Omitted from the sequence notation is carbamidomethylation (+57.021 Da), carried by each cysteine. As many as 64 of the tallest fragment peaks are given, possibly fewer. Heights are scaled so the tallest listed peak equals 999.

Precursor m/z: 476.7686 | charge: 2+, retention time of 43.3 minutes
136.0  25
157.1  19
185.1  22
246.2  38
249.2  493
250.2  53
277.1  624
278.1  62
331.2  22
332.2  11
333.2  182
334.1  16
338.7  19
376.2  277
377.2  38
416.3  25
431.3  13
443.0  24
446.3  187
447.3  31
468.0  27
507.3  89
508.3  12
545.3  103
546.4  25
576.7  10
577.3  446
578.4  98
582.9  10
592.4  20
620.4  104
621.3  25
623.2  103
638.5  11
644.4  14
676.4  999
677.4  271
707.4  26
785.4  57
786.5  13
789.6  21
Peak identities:
246.2 y2
333.2 y3
446.3 y4
577.3 y5
676.4 y6
789.6 y7
277.1 b2
376.2 b3
507.3 b4
620.4 b5
707.4 b6
249.2 a2
592.4 a5
468.0 precursor-H2O++
377.2 b3 isotope
447.3 y4 isotope
508.3 b4 isotope
578.4 y5 isotope
621.3 b5 isotope
677.4 y6 isotope
Peptide: YLVMLSAR, probability 99%
Modifications: none
Chemical formula: C43H73N11O11S
Mass error: +1.5 ppm
Explained intensity: 86%
Bond coverage: 6 of 7
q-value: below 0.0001
Measured neutral mass: 951.523 Da
Stretches of unproven order: A7-R8

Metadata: Sample origin: Cutibacterium granulosum DSM 20700. The sample was digested using trypsin. The measurements used Orbitrap Fusion Lumos as the mass spectrometer and CID for fragmentation. Fragment tolerance: 0.5 m/z.